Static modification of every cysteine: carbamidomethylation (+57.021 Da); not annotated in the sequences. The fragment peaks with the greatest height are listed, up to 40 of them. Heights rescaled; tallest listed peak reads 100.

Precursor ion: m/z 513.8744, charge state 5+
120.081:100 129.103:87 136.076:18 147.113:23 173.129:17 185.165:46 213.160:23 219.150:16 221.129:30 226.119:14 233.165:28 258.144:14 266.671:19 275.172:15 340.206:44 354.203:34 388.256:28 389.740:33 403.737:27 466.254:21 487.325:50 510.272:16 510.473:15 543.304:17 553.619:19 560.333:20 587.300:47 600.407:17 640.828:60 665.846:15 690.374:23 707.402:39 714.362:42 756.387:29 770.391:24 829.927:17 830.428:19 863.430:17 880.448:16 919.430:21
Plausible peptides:
- KRGFAFVTFDDHDSVDKIVIQK - firm, 99%
PTMs: none; Theoretical neutral mass: 2564.3387 Da; Precursor error: -1.2 ppm; Observed mass: 2564.336 Da; Residues whose order the peaks leave open: K1-A5, D11-D16
Fragment matches:
mz,ion
147.113,y1+
275.172,y2+
388.256,y3+
487.325,y4+
600.407,y5+
466.254,y12+++
756.387,y13++
829.927,y14++
553.619,y14+++
880.448,y15++
587.300,y15+++
560.333,b5+
707.402,b6+
354.203,b6++
403.737,b7++
919.430,b16++
129.103,y1-H2O+
258.144,y2-NH3+
543.304,b5-NH3+
690.374,b6-NH3+
510.272,precursor-H2O^5
510.473,precursor-NH3^5
185.165,internal IV-CO
213.160,internal IV
120.081,F immonium
830.428,y14++ 13C

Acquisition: The sample derives from Homo sapiens. The sample: extract: K-GG peptide immunoprecipitation; treatment: none. Proteolytic enzyme: trypsin. Fragmentation | HCD.